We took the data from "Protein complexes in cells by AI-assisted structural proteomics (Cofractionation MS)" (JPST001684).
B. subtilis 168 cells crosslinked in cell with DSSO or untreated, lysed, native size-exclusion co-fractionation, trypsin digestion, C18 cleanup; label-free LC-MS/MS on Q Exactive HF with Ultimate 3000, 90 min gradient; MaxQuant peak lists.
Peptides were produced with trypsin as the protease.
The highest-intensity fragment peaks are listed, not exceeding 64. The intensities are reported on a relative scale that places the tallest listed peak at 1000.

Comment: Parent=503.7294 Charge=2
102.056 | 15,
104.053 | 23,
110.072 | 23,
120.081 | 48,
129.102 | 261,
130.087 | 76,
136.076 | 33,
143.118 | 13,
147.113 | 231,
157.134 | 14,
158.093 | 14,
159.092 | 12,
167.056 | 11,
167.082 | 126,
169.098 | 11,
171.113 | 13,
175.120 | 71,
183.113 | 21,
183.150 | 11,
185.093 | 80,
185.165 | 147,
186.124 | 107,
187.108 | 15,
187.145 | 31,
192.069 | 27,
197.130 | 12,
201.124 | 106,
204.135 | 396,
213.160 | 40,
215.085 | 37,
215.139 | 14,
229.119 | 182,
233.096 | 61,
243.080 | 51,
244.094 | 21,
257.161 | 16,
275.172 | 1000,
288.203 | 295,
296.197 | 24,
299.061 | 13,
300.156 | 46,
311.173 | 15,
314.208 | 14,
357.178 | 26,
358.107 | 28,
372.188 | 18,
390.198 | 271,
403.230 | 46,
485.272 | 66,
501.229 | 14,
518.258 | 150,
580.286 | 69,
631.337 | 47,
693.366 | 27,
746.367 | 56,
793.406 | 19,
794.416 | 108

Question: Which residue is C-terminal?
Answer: Arginine, i.e. R.

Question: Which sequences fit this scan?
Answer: EMDIN[Deamidated]DLR (very high, 99%)

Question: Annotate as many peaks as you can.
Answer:
y1 175.120
y2 288.203
y3 403.230
y4 518.258
y5 631.337
y6 746.367
y1-NH3 158.093
y4-NH3 501.229
b2-H2O 243.080
b3-H2O 358.107
a1 102.056
a2 233.096
imm(M) 104.053

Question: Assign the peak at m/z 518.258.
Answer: mz=518.258; ion=y4; description=the last 4 residues (NDLR), charge 1+

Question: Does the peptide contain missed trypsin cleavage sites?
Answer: It has none.

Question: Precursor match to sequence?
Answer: Error +0.5 ppm vs. calculated m/z 503.7291.